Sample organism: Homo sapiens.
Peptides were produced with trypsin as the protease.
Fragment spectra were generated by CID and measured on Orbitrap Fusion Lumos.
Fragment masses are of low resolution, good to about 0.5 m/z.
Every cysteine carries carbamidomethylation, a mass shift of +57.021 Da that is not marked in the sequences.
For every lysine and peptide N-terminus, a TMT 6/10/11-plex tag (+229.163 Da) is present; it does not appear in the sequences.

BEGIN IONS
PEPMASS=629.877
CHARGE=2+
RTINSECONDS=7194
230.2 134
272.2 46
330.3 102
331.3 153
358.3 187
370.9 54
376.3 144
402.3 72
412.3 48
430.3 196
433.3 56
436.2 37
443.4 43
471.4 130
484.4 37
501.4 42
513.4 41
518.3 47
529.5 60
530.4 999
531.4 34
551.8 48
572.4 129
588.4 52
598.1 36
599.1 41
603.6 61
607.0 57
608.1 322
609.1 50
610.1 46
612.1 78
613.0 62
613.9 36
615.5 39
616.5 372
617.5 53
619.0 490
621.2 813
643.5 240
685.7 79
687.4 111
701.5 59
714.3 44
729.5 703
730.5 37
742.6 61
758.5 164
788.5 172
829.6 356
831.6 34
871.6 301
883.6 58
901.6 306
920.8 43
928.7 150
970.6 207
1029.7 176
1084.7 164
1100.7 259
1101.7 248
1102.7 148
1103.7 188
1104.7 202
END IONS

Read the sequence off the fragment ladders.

At charge 2+, a precursor m/z of 629.877 gives a neutral mass of 1257.739 Da.

y series from the C-terminal end, starting value H2O + H+ (19.018):
y? 501.4: +482.4 = a gap, left open
y? 687.4: +186.0 = W
y? 788.5: +101.1 = T
y? 901.6: +113.1 = L/I
Step from the last y ion to MH+: 357.1 = Q with the terminal +229.16

The b ladder begins at 1.007 (a proton) and is read from the N-terminus:
b1 358.3: +357.3 = Q with the terminal +229.16
b2 471.4: +113.1 = L/I
b3 572.4: +101.0 = T
b4 758.5: +186.1 = W
b5 871.6: +113.1 = L/I
b6 970.6: +99.0 = V
b7 1084.7: +114.1 = N
Subtract the last b ion from the whole peptide (MH+, less water): 156.0 = R

Record: peptide QLTWLVNR, matched; mass 1257.740 Da, calculated. The steps do not tell L from I, so the letters chosen there are not shown by the ladders.

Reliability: firm, 99%
Interpreted peaks: 272.2 (y2-17), 330.3 (a1), 358.3 (b1), 443.4 (a2), 471.4 (b2), 501.4 (y4), 572.4 (b3), 621.2 (p-18(2+)), 687.4 (y5), 758.5 (b4), 788.5 (y6), 871.6 (b5), 883.6 (y7-18), 901.6 (y7), 970.6 (b6), 1084.7 (b7)